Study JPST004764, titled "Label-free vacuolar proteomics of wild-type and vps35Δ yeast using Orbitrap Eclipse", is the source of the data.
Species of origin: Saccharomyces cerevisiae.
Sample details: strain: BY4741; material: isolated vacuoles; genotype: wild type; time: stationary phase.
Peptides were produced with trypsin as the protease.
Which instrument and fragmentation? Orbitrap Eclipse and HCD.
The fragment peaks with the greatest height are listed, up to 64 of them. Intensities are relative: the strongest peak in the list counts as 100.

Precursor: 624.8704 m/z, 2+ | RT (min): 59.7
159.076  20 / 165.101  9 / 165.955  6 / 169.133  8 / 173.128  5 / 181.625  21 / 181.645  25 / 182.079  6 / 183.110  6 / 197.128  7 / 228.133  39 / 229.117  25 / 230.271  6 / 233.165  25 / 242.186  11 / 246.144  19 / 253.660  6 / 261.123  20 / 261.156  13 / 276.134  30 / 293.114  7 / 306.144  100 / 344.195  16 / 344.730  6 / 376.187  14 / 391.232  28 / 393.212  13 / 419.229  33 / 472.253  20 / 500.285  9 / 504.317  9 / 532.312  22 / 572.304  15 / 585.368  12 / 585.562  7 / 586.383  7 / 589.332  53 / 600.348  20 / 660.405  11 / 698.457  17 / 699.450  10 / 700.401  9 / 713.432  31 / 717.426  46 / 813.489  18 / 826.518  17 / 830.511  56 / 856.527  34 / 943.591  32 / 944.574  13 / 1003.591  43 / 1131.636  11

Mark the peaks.
- b2, 159.08
- int. PV-CO, 169.13
- int. PV, 197.13
- y2-H2O, 228.13
- y2-NH3, 229.12
- int. FI-CO, 233.17
- int. LK, 242.19
- y2, 246.14
- int. FI, 261.16
- int. FQ, 276.13
- b3, 306.14
- int. PVF, 344.20
- y3-NH3, 376.19
- a4, 391.23
- y3, 393.21
- b4, 419.23
- int. PVFQ, 472.25
- a5, 504.32
- b5, 532.31
- y5-NH3, 572.30
- y5, 589.33
- b6, 660.41
- y6-NH3, 700.40
- y6, 717.43
- y7-NH3, 813.49
- y7, 830.51
- b8, 856.53
- y8, 943.59
- b9, 1003.59

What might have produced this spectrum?
TGFILKPVFQV
ID confidence: high

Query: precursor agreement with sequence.
Computed m/z 624.8712, giving -1.2 ppm error.

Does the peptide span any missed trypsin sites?
No missed sites.

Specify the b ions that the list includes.
b2, b3, b4, b5, b6, b8 and b9.

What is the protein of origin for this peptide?
Vacuolar transporter chaperone complex subunit 4 (VTC4, P47075), residues 138 to 148.